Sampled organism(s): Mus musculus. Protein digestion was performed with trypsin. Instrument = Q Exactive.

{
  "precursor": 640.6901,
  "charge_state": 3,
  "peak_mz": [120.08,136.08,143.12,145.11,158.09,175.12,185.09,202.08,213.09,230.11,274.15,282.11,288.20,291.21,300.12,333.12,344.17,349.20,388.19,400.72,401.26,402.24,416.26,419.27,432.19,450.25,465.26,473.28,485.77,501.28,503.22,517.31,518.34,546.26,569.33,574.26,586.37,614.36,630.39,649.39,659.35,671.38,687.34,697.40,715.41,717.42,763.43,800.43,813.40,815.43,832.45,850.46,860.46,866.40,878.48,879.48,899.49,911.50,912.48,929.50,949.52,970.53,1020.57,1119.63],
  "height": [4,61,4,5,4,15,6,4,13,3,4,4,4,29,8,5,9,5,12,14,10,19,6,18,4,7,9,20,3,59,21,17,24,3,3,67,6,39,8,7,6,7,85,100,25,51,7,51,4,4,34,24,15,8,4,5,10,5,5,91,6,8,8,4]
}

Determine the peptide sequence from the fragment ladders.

The precursor ion (m/z 640.6901, charge 3+) has a neutral mass of 1919.048 Da.

y series | from C-terminus | start H2O + H+ (19.018):
y1 175.12: +156.10 = R
y2 288.20: +113.08 = L/I
y3 416.26: +128.06 = Q
y4 517.31: +101.05 = T
y5 630.39: +113.08 = L/I
y6 717.42: +87.03 = S
y7 832.45: +115.03 = D
y8 929.50: +97.05 = P
End of the y ladder to MH+: 990.56 = an unassigned stretch

b ladder (N-terminus first), start = proton (1.007):
b1 274.15: +273.14 = E with the terminal +144.10
b2 388.19: +114.04 = N
b3 501.28: +113.09 = L/I
b4 614.36: +113.08 = L/I
b5 715.41: +101.05 = T
b6 878.48: +163.07 = Y

From b 878.48, y 929.50 and the neutral mass: 113.08 = L/I

The matching sequence is [iTRAQ4plex]-ENLLTYLPDSLTQLR, which has a calculated mass of 1919.049 Da. Note that the steps do not separate L from I.

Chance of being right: 99%
Fragment matches: 136.08 imm Y | 145.11 intact tag | 158.09 y1-NH3 | 175.12 y1 | 185.09 int. PD-CO | 213.09 int. PD | 230.11 int. TQ | 274.15 b1 | 282.11 int. PDS-H2O | 288.20 y2 | 300.12 int. PDS | 388.19 b2 | 416.26 y3 | 465.26 y8^2 | 473.28 a3 | 501.28 b3 | 517.31 y4 | 586.37 a4 | 614.36 b4 | 630.39 y5 | 697.40 b5-H2O | 715.41 b5 | 717.42 y6 | 815.43 y7-NH3 | 832.45 y7 | 860.46 b6-H2O | 878.48 b6 | 911.50 y8-H2O | 912.48 y8-NH3 | 929.50 y8